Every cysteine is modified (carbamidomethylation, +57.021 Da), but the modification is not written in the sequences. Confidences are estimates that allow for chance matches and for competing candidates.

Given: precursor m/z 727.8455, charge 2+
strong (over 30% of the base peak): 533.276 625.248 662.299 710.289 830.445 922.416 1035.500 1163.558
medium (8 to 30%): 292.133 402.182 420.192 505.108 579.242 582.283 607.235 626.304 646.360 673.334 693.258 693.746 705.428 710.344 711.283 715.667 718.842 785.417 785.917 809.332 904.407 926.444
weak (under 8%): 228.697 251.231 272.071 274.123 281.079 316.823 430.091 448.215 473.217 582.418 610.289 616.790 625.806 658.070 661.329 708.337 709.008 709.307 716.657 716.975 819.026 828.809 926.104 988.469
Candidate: FVATNIM(+15.99)DAQIDT
How sure: 0.40
Precursor neutral mass: 1453.676 Da
Explained peaks: y6 = 662.299; y8 = 922.416; b5 = 533.276; precursor-H2O^2 = 718.842; y7 = 809.332; y8-H2O = 904.407; b6 = 646.360

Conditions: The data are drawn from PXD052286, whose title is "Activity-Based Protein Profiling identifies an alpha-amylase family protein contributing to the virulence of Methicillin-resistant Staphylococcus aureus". The material is from Staphylococcus aureus. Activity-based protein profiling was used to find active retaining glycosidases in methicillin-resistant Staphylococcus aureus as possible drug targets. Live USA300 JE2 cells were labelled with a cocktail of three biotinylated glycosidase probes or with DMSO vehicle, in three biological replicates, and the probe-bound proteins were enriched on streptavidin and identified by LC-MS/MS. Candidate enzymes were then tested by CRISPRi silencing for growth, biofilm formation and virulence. Sample conditions: strain: USA300 JE2; material: cells; medium: tryptic soy agar with 100 mM MgCl2; time: 24 h growth; extract: streptavidin enrichment of probe-labelled proteins. Proteins were cut into peptides with trypsin. Instrument: LTQ Orbitrap (fragmentation by CID).